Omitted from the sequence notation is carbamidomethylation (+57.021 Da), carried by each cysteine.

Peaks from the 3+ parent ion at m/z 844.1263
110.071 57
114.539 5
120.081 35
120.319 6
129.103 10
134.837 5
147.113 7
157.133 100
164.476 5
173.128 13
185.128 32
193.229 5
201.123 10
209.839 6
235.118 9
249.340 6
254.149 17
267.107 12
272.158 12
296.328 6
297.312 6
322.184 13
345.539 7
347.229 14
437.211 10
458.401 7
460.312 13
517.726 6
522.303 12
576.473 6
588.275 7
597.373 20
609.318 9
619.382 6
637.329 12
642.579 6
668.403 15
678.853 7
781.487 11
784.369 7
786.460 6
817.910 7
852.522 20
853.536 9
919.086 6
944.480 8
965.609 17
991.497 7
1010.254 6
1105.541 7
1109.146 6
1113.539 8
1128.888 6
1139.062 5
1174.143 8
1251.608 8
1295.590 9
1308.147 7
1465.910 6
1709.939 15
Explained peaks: 157.133 [a2]; 110.071 [immonium H]; 120.081 [immonium F]; 185.128 [b2]; 597.373 [y5]; 852.522 [y8]; 254.149 [b3-H2O]; 965.609 [y9]; 668.403 [y6]; 1709.939 [y16]; 347.229 [y3]; 322.184 [int. LAH]; 173.128 [int. IS-CO]; 460.312 [y4]; 267.107 [int. EH]; 272.158 [b3]; 781.487 [y7]; 129.103 [y1-H2O]; 437.211 [int. GIEH]; 201.123 [int. IS]; 235.118 [int. HP]; 147.113 [y1]
Matches:
- AISLGIEHPGEANFELALAHLSLK: good
Mods: none
Formula: C115H184N30O34
Monoisotopic mass: 2529.3591 Da
Precursor error: -0.8 ppm
Bonds covered: 11 of 23
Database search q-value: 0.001
Neutral mass: 2529.357 Da
Order not shown by the fragments: A1-I2, L4-H8, P9-E15, S22-L23

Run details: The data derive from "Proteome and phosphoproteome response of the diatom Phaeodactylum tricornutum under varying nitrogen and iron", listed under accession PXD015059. Sample conditions: organism: Phaeodactylum tricornutum; material: cells. The protein sample was treated with trypsin for digestion. What were the spectra measured on? LTQ Orbitrap Velos.